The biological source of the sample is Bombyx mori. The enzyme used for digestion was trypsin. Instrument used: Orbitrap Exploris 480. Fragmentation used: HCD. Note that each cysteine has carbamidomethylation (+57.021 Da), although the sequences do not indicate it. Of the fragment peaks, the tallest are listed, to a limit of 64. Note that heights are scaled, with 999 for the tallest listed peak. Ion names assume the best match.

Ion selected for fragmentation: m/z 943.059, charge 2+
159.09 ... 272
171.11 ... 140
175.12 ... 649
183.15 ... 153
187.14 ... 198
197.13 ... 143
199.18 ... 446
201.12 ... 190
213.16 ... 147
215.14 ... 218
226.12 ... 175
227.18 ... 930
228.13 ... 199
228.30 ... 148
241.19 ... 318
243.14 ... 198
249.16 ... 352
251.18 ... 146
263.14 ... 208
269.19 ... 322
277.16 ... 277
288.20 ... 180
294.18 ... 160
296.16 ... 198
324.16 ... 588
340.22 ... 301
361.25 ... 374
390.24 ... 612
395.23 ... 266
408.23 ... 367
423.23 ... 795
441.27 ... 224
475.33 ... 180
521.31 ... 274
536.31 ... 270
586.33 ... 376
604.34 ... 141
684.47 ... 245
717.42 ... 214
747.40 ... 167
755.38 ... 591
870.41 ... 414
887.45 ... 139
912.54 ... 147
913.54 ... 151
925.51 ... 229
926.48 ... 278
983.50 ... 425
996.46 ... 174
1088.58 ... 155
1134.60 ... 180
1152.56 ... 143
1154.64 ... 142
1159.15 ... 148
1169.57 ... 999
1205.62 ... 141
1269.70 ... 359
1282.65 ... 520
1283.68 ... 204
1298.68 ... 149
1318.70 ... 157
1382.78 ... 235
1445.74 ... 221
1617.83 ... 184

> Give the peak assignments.
mz,ion
361.25,y3 +TLK
684.47,y6 +PLI
912.54,y8 +NN
1269.70,y11 +DEL
1382.78,y12 +L
227.18,b2 +LL
390.24,b3 +Y
1298.68,b11
199.18,a2

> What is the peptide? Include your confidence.
LLYLLDELNNPLITLK
How sure: secure

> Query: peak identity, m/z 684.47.
The signal at m/z 684.47 corresponds to y6, namely the last 6 residues (PLITLK), charge 1+.

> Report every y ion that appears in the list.
y3, y6, y8, y11 and y12.

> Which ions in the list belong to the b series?
b2, b3 and b11.

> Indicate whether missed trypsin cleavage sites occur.
No, none.